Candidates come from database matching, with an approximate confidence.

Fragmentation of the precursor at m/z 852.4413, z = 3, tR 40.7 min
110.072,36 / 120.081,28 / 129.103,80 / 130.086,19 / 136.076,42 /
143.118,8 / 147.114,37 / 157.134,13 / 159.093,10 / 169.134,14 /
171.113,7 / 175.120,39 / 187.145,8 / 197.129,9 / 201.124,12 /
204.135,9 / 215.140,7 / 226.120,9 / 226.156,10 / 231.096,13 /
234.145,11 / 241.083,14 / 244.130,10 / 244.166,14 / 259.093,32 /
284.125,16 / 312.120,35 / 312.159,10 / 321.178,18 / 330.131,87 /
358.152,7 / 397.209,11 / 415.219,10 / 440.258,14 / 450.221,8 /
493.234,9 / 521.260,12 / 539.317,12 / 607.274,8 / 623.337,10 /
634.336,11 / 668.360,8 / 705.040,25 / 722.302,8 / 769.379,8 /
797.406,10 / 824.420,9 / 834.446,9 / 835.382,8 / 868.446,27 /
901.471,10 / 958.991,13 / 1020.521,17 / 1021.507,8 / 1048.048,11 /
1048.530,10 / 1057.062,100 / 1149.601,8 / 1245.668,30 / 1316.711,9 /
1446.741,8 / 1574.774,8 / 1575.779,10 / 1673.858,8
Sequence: EEAIPVDKVEEAPKGESLLAESSK (confidence 99%)
Modifications: none; Formula: C110H183N27O42; Precursor mass error: +0.3 ppm; Intensity explained: 62%; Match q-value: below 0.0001
Matched peaks:
129.10 → y1-H2O
130.09 → y1-NH3
147.11 → y1
169.13 → PV-CO internal
197.13 → PV internal
201.12 → SL internal
226.16 → PK internal
231.10 → a2
234.15 → y2
241.08 → b2-H2O
244.13 → DK internal
259.09 → b2
312.12 → b3-H2O
321.18 → y3
330.13 → b3
450.22 → y4
521.26 → y5
539.32 → PVDKV internal
623.34 → y12 2+
634.34 → y6
668.36 → PVDKVE internal
834.45 → y8
901.47 → y17 2+
958.99 → y18 2+
1020.52 → y10
1048.05 → y20-H2O 2+
1048.53 → y20-NH3 2+
1057.06 → y20 2+
1245.67 → y12
1316.71 → y13
1574.77 → y15
1575.78 → b15-NH3
1673.86 → y16

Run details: Peptides were produced with trypsin as the protease. Which fragmentation method? HCD.